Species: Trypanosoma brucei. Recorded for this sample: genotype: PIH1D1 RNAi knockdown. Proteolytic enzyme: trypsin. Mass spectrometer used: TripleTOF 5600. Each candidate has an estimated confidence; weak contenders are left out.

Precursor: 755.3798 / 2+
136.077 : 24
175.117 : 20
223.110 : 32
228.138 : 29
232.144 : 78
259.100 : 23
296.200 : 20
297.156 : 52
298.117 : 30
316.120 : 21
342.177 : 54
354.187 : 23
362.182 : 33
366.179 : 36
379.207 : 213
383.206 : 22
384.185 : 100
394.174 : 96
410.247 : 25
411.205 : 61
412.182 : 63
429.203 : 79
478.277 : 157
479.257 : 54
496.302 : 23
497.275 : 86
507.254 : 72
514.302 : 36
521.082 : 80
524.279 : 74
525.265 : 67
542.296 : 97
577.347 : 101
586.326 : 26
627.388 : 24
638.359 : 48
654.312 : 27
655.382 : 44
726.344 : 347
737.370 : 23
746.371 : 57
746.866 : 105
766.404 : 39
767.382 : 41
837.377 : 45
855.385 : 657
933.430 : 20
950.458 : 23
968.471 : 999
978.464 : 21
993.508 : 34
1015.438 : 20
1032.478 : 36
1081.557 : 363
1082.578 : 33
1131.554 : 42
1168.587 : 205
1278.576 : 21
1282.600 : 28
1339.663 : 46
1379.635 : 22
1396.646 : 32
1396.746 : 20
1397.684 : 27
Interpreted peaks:
175.117  y1+
228.138  b3+
232.144  y2+
259.100  int. GNS
316.120  int. GGNS
342.177  b4+
362.182  y3-NH3+
379.207  y3+
411.205  b5-H2O+
412.182  b5-NH3+
429.203  b5+
478.277  y4+
514.302  a6+
524.279  b6-H2O+
525.265  b6-NH3+
542.296  b6+
577.347  y5+
627.388  a7+
638.359  b7-NH3+
655.382  b7+
726.344  y6+
746.371  prec-H2O++
746.866  prec-NH3++
766.404  b8-H2O+
767.382  b8-NH3+
837.377  y7-H2O+
855.385  y7+
933.430  b9+
950.458  y8-H2O+
968.471  y8+
1015.438  b10-NH3+
1032.478  b10+
1081.557  y9+
1082.578  y9+ M+1
1131.554  b11+
1168.587  y10+
1278.576  b12+
1282.600  y11+
1339.663  y12+
1379.635  y13-NH3+
1396.646  y13+
Candidate sequences:
1) LGGNSLLEC(mmts)VVFGR, probability 0.99
Elemental formula: C65H108N18O19S2 | Calculated monoisotopic mass: 1508.7480 Da | Precursor error: -1.9 ppm | Share of listed intensity explained: 83% | Backbone bonds with an ion: 13 of 13 | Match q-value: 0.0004 | Precursor neutral mass: 1508.745 Da | Stretches of unproven order: none